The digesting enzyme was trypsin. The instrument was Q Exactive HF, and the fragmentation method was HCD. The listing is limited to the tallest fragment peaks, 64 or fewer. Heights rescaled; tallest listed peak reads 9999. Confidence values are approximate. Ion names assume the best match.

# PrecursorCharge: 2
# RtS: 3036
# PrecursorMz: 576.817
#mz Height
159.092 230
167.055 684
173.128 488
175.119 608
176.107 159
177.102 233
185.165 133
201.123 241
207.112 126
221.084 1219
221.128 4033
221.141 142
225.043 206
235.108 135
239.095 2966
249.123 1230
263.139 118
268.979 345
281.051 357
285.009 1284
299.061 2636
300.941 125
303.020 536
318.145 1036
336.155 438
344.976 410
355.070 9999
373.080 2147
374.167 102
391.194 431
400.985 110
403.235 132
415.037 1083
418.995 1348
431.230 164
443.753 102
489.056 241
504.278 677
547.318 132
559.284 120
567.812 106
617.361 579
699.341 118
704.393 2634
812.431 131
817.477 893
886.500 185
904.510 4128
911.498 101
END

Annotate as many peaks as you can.
y1 +R = 175.119, y3 +SE = 391.194, y4 +L = 504.278, y5 +L = 617.361, y6 +S = 704.393, y7 +I = 817.477, y8 +S = 904.510, b2 +TF = 249.123, b3 +S = 336.155, y3-17 = 374.167, y8-18 = 886.500, y8-18(2+) = 443.753, b3-18 = 318.145, b4-18 = 431.230, a2 = 221.128, p-18(2+) = 567.812

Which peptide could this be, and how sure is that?
1. TFSISLLSER: 0.99

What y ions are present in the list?
y1, y3, y4, y5, y6, y7 and y8.

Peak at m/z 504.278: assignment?
Assignment for m/z 504.278: y4, i.e. the last 4 residues (LSER), charge 1+.

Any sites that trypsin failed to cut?
Zero.

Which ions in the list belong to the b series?
b2 and b3.